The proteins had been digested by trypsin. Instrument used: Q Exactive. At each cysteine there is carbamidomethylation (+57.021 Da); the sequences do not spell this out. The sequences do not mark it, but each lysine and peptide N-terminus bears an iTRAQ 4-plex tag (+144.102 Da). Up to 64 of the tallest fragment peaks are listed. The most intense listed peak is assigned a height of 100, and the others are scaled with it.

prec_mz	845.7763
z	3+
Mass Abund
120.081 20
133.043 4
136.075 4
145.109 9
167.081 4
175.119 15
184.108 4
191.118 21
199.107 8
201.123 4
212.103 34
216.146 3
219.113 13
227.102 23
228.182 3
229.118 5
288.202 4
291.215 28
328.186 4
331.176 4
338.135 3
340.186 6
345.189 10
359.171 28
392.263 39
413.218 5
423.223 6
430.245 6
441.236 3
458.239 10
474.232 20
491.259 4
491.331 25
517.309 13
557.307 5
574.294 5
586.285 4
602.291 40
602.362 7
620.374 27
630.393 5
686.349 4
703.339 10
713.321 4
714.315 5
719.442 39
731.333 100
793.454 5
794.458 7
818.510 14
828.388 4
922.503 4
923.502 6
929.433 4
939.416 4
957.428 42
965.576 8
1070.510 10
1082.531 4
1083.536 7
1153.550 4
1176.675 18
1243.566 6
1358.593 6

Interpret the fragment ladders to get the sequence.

Precursor m/z 845.7763 at 3+ works out to 2534.307 Da neutral mass.

y ladder, starting at 19.018 for water plus a proton, read from the C-terminus:
y1 291.215: +272.197 = K(+144.10)
y2 392.263: +101.048 = T
y3 491.331: +99.068 = V
y4 620.374: +129.043 = E
y5 719.442: +99.068 = V
y6 818.510: +99.068 = V
y7 965.576: +147.066 = F
y9 1176.675: +211.099 = a gap consistent with N + P
Step from the final y ion to the whole peptide (MH+): 1358.64 = an open gap

b ladder, read from the N-terminal end, beginning with a proton (1.007):
b1 216.146: +215.139 = A with the terminal +144.10
b2 345.189: +129.043 = E
b3 474.232: +129.043 = E
b4 602.291: +128.059 = Q
b5 731.333: +129.042 = E
b6 828.388: +97.055 = P
b7 957.428: +129.040 = E
b8 1070.510: +113.082 = L/I

Between the cleavages of b 1070.510 and y 1176.675, by the precursor mass: 289.14 = an open gap

Together the steps give AEEQEPEL(289.14 Da)(211.099 Da)FVVEVTK, with each open stretch written as its mass. Leu and Ile weigh the same, so both are written L.

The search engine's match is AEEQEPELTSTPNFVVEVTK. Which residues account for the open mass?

289.14 = TST (calculated 289.127)
211.099 = PN (calculated 211.096)
Peptide mass: 2534.300 Da (calculated).

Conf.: 0.99
Ions assigned:
ion	m/z
F immonium	120.081
whole tag	145.109
PN-CO internal	184.108
TP internal	199.107
VT internal	201.123
PN internal	212.103
b1	216.146
EP internal	227.102
VE internal	229.118
y1	291.215
VVE internal	328.186
PEL internal	340.186
b2	345.189
PNF internal	359.171
y2	392.263
PELT internal	441.236
PNFV internal	458.239
b3	474.232
y3	491.331
PNFVV internal	557.307
a4	574.294
b4	602.291
y4-H2O	602.362
y4	620.374
PNFVVE internal	686.349
a5	703.339
b5-H2O	713.321
y5	719.442
b5	731.333
y6	818.510
b6	828.388
a7	929.433
b7-H2O	939.416
b7	957.428
y7	965.576
b8	1070.510
b9-H2O	1153.550
y9	1176.675